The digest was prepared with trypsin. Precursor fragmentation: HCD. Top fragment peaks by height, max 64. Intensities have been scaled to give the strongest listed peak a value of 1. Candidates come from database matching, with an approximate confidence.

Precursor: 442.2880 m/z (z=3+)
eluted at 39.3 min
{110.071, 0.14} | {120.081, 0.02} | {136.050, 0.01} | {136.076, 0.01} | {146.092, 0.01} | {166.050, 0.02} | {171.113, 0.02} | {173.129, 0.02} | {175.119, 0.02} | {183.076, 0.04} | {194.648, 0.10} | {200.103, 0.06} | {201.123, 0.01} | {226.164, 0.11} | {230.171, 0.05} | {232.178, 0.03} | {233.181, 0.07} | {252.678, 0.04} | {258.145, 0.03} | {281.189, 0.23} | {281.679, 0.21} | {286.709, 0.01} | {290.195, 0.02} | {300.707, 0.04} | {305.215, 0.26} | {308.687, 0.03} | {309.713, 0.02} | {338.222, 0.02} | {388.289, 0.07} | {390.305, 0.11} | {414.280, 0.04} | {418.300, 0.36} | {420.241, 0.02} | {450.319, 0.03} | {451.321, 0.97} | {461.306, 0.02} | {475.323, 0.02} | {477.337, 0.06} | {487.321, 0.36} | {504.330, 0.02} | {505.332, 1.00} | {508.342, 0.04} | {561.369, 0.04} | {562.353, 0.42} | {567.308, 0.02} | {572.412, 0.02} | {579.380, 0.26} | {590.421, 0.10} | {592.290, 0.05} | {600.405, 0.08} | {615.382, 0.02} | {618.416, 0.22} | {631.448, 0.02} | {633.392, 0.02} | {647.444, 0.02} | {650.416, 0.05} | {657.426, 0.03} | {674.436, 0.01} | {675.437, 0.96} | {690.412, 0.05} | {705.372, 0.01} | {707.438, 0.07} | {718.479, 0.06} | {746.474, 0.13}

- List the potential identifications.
  (tmtpro)-LSLGAQK(tmtpro) (98%)

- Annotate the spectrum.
  int. LG = 171.113, int. SL-CO = 173.129, int. AQ = 200.103, int. SL = 201.123, y1^2 = 226.164, int. SLG = 258.145, y2-NH3^2 = 281.679, y2^2 = 290.195, cleaved tag = 305.215, a1 = 390.305, b1 = 418.300, y1 = 451.321, a2 = 477.337, b2-H2O = 487.321, b2 = 505.332, y2-H2O = 561.369, y2-NH3 = 562.353, y2 = 579.380, a3 = 590.421, b3-H2O = 600.405, b3 = 618.416, y3-NH3 = 633.392, a4 = 647.444, y3 = 650.416, b4-H2O = 657.426, b4 = 675.437, y4-NH3 = 690.412, y4 = 707.438, a5 = 718.479, b5 = 746.474

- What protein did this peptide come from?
  SH2 domain-containing protein 4A (SH2D4A, Q9H788), residues 260 to 266.

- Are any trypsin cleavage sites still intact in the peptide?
  None were missed.

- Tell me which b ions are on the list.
  b1, b2, b3, b4 and b5.

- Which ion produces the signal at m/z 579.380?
  The m/z 579.380 peak is y2, meaning the last 2 residues (QK), charge 1+.